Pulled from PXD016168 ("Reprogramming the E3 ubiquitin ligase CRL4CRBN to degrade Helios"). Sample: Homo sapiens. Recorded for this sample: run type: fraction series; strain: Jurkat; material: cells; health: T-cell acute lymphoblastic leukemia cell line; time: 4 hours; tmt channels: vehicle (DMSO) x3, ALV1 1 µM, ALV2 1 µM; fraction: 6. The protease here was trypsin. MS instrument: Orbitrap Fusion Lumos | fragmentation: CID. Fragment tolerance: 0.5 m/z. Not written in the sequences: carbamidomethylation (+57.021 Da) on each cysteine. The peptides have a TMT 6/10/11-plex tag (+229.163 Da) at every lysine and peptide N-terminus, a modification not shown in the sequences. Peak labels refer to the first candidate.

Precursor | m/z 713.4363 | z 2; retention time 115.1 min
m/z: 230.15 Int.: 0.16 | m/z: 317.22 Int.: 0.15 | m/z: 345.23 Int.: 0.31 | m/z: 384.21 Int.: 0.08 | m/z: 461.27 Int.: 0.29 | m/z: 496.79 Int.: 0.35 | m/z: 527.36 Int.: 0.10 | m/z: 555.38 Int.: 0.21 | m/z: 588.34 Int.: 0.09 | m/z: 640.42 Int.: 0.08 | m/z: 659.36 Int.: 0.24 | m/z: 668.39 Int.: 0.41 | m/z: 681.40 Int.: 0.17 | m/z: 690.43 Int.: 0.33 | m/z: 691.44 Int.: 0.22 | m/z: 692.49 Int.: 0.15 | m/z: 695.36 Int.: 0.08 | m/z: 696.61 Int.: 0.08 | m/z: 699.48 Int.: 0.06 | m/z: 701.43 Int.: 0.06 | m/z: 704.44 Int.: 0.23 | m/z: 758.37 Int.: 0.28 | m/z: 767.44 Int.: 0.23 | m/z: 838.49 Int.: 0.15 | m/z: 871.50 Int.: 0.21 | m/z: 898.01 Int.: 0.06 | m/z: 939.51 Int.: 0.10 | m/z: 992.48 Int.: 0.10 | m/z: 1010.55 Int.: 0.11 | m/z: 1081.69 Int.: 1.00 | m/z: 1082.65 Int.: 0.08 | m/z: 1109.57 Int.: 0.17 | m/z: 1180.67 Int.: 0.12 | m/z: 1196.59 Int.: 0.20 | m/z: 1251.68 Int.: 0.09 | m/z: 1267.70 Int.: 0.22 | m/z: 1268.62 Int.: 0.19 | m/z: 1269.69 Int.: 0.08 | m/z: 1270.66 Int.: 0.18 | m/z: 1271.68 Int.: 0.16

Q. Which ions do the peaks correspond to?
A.
m/z 588.34: y6
m/z 659.36: y7 +A
m/z 758.37: y8 +V
m/z 871.50: y9 +L
m/z 1081.69: y11 +PI
m/z 345.23: b1 +S[+27.9949]
m/z 555.38: b3 +PI
m/z 668.39: b4 +L
m/z 767.44: b5 +V
m/z 838.49: b6 +A
m/z 939.51: b7 +T
m/z 1010.55: b8 +A
m/z 1109.57: b9 +V
m/z 1180.67: b10 +A
m/z 1251.68: b11 +A
m/z 992.48: b8-H2O
m/z 527.36: a3
m/z 640.42: a4
m/z 317.22: y3 or a1
m/z 704.44: p-H2O++
m/z 1082.65: y11 isotope

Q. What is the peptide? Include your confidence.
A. S[+27.9949]PILVATAVAAR
Match probability: 90%

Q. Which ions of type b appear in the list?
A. b1, b3, b4, b5, b6, b7, b8, b9, b10 and b11.